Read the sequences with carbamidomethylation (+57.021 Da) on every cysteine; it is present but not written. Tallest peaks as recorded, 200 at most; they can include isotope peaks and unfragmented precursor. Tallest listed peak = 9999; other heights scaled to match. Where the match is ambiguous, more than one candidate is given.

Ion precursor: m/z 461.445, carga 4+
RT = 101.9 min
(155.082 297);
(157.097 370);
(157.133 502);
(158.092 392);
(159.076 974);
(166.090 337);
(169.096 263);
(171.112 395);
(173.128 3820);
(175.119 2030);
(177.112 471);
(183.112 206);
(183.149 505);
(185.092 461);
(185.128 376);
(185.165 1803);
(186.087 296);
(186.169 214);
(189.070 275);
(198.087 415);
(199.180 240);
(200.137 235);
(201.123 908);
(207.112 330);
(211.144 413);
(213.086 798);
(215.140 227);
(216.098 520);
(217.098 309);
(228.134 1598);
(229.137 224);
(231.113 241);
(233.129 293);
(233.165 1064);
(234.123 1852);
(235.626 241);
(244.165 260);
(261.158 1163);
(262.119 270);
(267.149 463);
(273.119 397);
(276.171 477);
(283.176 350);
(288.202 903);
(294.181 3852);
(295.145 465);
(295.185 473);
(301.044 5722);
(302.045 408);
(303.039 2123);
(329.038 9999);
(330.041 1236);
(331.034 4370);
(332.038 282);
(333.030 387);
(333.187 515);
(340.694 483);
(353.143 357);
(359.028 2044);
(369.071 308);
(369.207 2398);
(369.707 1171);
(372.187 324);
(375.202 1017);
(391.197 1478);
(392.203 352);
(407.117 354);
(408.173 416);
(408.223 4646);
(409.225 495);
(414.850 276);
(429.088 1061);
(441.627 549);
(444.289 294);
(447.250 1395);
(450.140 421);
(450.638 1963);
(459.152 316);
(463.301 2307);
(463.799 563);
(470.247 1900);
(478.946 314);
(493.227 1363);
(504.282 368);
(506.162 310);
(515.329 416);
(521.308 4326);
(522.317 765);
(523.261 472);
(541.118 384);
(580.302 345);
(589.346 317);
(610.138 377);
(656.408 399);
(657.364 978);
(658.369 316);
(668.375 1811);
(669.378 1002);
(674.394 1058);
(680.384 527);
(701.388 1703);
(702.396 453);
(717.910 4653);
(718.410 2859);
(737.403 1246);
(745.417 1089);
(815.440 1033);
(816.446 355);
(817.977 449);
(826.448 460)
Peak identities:
ion	m/z
y(2) +NK	261.158
Likeliest peptide: IYGCDDCLAACPWNK
Match probability: 0.60
Precursor neutral mass: 1841.751 Da

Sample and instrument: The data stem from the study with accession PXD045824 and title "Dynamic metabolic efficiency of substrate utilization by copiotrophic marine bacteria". The study's record names Alteromonas macleodii and Ruegeria pomeroyi DSS-3. The enzyme used for digestion was trypsin. Acquisition was done on Orbitrap Fusion.